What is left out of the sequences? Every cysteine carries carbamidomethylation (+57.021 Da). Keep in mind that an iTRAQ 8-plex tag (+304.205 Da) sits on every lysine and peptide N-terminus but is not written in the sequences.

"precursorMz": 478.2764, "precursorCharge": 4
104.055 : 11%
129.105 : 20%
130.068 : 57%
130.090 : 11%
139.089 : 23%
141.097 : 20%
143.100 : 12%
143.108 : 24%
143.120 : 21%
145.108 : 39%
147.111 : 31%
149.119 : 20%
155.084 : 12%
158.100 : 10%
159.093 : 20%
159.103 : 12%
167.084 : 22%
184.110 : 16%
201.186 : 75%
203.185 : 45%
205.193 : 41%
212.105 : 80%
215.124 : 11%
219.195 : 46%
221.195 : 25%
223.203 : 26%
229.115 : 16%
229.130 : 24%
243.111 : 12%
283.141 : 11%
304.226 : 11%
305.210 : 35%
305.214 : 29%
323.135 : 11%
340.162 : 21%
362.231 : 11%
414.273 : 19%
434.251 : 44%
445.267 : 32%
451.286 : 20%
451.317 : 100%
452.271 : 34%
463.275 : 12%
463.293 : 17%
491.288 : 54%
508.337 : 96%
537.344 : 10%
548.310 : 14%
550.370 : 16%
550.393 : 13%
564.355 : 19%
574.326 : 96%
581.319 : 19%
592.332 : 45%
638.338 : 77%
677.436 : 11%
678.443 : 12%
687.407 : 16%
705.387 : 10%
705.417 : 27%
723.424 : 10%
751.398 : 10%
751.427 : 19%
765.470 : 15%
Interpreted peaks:
* 451.32 = y(1)+
* 508.34 = y(2)+
* 678.44 = y(4)+
* 765.47 = y(5)+
* 491.29 = b(1)+
* 592.33 = b(2)+
* 705.42 = b(3)+
* 574.33 = b(2)-H2O+
* 687.41 = b(3)-H2O+
* 463.29 = a(1)+
* 677.44 = a(3)+
* 159.09 = Imm-W
* 305.21 = intact tag
Peptide call: WTLPNQTSGLGK [99%]
Mods: only the fixed ones; Chemical formula: C72[13C]14H140N22[15N]2O24; Monoisotopic mass: 1909.0883 Da; Explained intensity: 31%; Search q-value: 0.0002; Source protein: Villin-1 (VIL1, A0ABI7YPH3); Residues: 349-360; Taxon: Felis catus; Neutral mass: 1909.076 Da; Residues the ladder does not order: P4-T7, G9-L10

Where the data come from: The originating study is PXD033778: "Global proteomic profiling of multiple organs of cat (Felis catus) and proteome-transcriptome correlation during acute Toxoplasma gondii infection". Species of origin: Felis catus. The sample: time: 7 days post-infection. The peptides come from proteins digested with trypsin. What were the spectra measured on? TripleTOF 5600.